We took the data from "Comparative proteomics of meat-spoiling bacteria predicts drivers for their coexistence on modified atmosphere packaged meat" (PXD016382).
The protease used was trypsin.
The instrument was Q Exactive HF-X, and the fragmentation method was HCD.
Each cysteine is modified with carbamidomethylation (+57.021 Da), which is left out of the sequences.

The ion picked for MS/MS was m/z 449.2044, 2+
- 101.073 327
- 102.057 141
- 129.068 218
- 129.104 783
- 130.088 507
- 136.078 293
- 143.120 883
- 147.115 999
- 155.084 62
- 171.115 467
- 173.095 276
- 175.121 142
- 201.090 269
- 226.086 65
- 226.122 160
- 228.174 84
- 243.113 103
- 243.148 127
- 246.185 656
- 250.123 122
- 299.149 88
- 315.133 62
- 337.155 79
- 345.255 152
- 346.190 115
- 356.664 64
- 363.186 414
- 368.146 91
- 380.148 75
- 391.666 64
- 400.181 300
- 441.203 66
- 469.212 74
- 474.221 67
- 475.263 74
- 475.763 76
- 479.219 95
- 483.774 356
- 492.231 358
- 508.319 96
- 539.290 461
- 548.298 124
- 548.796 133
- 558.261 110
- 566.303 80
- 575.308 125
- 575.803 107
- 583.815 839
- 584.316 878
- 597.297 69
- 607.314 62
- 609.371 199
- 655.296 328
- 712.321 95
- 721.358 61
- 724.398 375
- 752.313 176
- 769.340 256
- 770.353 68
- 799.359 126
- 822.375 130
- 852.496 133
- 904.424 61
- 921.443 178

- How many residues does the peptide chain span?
  It has 8 residues.

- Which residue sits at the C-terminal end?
  Residue: arginine (R).

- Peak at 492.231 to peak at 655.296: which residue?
  Subtraction gives 163.065, which matches the residue mass of tyrosine (Y) (163.063).

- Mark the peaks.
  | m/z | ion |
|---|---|
| 175.121 | y1 |
| 363.186 | y3 |
| 492.231 | y4 |
| 655.296 | y5 |
| 769.340 | y6 |
| 129.068 | b2 |
| 243.113 | b3 |
| 474.221 | y4-H2O |
| 752.313 | y6-NH3 |
| 822.375 | y7-H2O |
| 226.086 | b3-NH3 |
| 101.073 | a2 |
| 102.057 | imm(E) |
| 136.078 | imm(Y) |

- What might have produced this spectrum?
  GANYEGMR, probability 99%

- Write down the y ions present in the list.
  y1, y3, y4, y5 and y6.